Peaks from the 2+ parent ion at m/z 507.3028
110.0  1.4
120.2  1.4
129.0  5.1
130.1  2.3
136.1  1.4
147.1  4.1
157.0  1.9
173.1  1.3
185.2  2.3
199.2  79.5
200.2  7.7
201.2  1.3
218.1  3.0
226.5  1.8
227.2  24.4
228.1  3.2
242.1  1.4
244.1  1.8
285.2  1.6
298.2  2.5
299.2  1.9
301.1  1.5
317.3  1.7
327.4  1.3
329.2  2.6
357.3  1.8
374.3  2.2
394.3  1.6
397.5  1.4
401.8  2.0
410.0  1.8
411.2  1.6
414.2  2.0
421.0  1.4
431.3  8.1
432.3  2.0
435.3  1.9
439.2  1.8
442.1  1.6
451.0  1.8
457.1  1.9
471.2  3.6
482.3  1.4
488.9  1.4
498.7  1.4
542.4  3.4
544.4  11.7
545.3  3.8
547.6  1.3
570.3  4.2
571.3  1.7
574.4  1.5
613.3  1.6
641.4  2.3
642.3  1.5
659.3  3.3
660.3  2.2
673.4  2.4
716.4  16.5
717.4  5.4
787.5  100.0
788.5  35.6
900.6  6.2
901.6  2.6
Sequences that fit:
  LIAGDIGGVAK, 0.99
Error: -0.6 ppm
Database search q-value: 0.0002
Species: Ruminiclostridium cellulolyticum
Neutral mass: 1012.591 Da
Order not fixed by the main ion series: G8-V9
Ions assigned:
m/z 129.0: y1-H2O
m/z 147.1: y1
m/z 199.2: a2
m/z 218.1: y2
m/z 227.2: b2
m/z 298.2: b3
m/z 374.3: y4
m/z 414.2: y5-NH3
m/z 431.3: y5
m/z 432.3: y5 13C
m/z 544.4: y6
m/z 545.3: y6 13C
m/z 641.4: y7-H2O
m/z 659.3: y7
m/z 716.4: y8
m/z 717.4: y8 13C
m/z 787.5: y9
m/z 788.5: y9 13C
m/z 900.6: y10
m/z 901.6: y10 13C

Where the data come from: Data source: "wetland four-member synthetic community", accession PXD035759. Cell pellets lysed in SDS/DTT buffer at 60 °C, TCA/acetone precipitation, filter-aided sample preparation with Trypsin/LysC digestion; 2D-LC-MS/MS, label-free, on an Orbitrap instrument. Experimental condition: organism: Ruminiclostridium cellulolyticum + Desulfovibrio vulgaris + Methanospirillum hungatei + Methanosaeta concilii; strain: H10 + Hildenborough + JF-1 + GP6; material: cells (quad-culture cell pellet); medium: modified VM medium with 10 g/L cellulose. Enzymatic digestion was performed using trypsin. The instrument in this experiment was LTQ Orbitrap Elite; ions were fragmented by HCD. Low-resolution MS/MS; allow 0.5 m/z on fragment masses.